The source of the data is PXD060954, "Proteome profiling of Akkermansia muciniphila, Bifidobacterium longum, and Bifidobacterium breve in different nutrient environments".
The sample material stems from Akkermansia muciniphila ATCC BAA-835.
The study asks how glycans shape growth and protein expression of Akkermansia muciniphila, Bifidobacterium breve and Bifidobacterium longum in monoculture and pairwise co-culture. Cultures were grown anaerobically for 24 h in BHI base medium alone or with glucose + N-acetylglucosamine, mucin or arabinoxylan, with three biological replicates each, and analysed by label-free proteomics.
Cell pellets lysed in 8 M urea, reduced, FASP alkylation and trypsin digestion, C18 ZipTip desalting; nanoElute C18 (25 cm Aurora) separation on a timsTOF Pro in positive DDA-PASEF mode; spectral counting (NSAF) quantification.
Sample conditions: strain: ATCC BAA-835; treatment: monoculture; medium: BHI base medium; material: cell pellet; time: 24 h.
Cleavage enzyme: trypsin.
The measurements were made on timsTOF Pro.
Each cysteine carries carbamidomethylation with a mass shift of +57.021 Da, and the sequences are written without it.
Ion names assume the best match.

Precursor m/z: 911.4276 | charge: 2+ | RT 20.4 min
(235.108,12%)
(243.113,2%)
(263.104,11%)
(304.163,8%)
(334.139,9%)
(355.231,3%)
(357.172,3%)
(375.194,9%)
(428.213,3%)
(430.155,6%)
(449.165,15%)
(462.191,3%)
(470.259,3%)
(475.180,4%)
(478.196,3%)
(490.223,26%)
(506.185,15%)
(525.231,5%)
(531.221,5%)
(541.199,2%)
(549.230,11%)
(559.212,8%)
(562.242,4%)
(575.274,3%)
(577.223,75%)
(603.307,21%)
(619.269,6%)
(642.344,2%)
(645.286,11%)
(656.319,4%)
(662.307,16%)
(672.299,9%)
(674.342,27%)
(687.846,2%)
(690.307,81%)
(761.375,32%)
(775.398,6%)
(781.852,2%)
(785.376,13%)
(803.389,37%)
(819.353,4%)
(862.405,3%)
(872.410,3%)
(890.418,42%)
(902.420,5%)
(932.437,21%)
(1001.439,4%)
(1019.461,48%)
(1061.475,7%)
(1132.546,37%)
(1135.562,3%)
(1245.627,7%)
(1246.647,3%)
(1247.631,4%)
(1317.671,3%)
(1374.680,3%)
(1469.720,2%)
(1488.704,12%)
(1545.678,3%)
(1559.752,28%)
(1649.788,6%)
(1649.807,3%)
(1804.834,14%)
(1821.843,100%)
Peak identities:
p 1821.84
b7 690.31
b6 577.22
y9 1019.46
y8 890.42
b8 803.39
y10 1132.55
y7 761.38
y15 1559.75
y6 674.34
y4 490.22
b9 932.44
y5 603.31
a7 662.31
b5 506.19
b4 449.17
b8-18 785.38
a2 235.11
y14 1488.70
a6 549.23
b2 263.10
b7-18 672.30
b3 334.14
y3 375.19
y2 304.16
b6-18 559.21
y11 1245.63
b10 1061.48
a8 775.40
p-18^2+ 902.42
y9-18 1001.44
int(GALL) 355.23
y8-18 872.41
Likeliest peptide: DFADGALLEESAIDAER (prob. 0.99)
Modified residues: none; Elemental formula: C77H120N20O31; Error: -1.2 ppm; Matched intensity: 86%; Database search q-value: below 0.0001; From protein: Peptidase M16 domain protein (Amuc_0576, B2UPD6); Residues the ladder does not order: D1-F2, E16-R17